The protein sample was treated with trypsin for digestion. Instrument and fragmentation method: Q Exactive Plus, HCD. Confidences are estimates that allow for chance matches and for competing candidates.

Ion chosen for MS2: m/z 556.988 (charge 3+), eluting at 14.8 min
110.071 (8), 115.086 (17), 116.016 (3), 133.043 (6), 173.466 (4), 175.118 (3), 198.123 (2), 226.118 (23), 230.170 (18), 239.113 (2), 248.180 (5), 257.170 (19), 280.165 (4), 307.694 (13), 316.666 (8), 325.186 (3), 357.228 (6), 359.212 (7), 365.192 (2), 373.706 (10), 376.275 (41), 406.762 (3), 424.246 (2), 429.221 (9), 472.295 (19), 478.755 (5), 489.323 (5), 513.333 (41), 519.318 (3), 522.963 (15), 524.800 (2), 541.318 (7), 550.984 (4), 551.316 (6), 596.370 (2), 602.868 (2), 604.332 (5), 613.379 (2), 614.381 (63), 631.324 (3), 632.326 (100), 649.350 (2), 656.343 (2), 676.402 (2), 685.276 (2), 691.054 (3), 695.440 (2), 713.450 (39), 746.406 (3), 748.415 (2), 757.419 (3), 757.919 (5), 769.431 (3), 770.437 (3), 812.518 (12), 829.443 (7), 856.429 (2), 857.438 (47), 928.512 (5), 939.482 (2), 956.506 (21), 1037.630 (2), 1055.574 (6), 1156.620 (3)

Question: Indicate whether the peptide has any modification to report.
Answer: Reportable modification: yes; a TMT 6/10/11-plex tag on the N-terminus, carbamidomethylation on C3 and a TMT 6/10/11-plex tag on K10.

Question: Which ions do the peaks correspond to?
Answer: 110.07 [imm. H], 133.04 [imm. C(cam)], 198.12 [PQ-CO internal], 226.12 [PQ internal], 230.17 [intact tag], 239.11 [TH internal], 257.17 [y2²⁺], 307.69 [y3²⁺], 325.19 [PQV internal], 357.23 [y4²⁺], 359.21 [b1], 376.28 [y1], 406.76 [y5²⁺], 472.30 [b2], 513.33 [y2], 519.32 [y7²⁺], 550.98 [prec-H2O³⁺], 551.32 [prec-NH3³⁺], 596.37 [y3-H2O], 604.33 [a3], 614.38 [y3], 632.33 [b3], 695.44 [y4-H2O], 713.45 [y4], 812.52 [y5], 829.44 [a5], 857.44 [b5], 928.51 [a6], 939.48 [b6-NH3], 956.51 [b6], 1037.63 [y7], 1055.57 [b7], 1156.62 [b8]

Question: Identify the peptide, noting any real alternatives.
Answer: (+229.16)-EIC(+57.02)PQVVTHK(+229.16)
Estimated confidence: 99%
Lower-ranked matches: nothing close

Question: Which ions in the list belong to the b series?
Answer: b1, b2, b3, b5, b6, b7 and b8.

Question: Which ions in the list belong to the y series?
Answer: y1, y2, y3, y4, y5 and y7.

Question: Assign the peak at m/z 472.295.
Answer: The ion b2 gives the peak at m/z 472.295; it corresponds to the first 2 residues (EI), charge 1+.

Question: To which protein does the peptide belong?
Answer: L-arabinitol 4-dehydrogenase (CTHT_0058340, G0SCT3, Chaetomium thermophilum), residues 238 to 247.